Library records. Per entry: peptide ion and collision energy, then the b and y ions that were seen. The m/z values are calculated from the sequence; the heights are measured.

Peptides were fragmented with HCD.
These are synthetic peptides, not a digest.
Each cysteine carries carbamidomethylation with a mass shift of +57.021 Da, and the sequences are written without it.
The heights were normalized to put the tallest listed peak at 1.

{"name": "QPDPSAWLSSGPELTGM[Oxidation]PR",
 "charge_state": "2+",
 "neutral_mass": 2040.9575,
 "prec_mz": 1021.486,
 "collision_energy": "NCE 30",
 "mz": [175.1190,226.1186,272.1717,341.1456,476.2286,577.2762,690.3604,782.3468,851.4169,895.4308,916.4557,973.4772,1060.5092,1147.5413,1260.6252,1446.7046,1517.7417,1701.8265],
 "intensity": [0.08,0.11,0.35,0.14,0.16,0.16,0.08,0.05,0.11,0.03,0.30,0.46,0.43,1.00,0.65,0.43,0.05,0.11],
 "ann": ["y1","b2","y2","b3","y4","y5","y6","b7","y16++","b8","y8","y9","y10","y11","y12","y13","y14","y16"]}

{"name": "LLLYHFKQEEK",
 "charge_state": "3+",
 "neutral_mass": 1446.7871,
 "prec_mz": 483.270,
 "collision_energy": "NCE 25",
 "mz": [147.1128,227.1754,276.1554,473.2431,533.2566,554.7747,611.3168,661.3515,667.8588,808.4199,945.4789],
 "intensity": [0.01,0.12,0.03,0.13,0.01,0.15,1.00,0.02,0.41,0.04,0.02],
 "ann": ["y1","b2","y2","y7++","y4","y8++","y9++","y5","y10++","y6","y7"]}

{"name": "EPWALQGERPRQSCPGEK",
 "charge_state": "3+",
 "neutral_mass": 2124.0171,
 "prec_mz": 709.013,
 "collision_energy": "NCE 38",
 "mz": [147.1128,227.1026,276.1554,333.1768,413.1819,430.2296,484.2191,529.7560,590.2603,607.8066,672.3279,677.2923,700.8386,764.8679,768.3893,805.3509,821.4099,848.4047,856.9285,925.4418,949.9681,989.9631,998.4945,1058.5048],
 "intensity": [0.50,0.08,0.08,0.10,0.02,0.58,0.03,0.03,0.06,0.21,0.03,0.03,0.35,0.42,0.03,0.03,0.69,0.40,1.00,0.11,0.82,0.15,0.05,0.19],
 "ann": ["y1","b2","y2","y3","b3","y4","b4","y9++","y5","y10++","y11++","y6","y12++","y13++","b13++","y7","y14++","b14++","y15++","b16++","y16++","b17++","y17++","y9"]}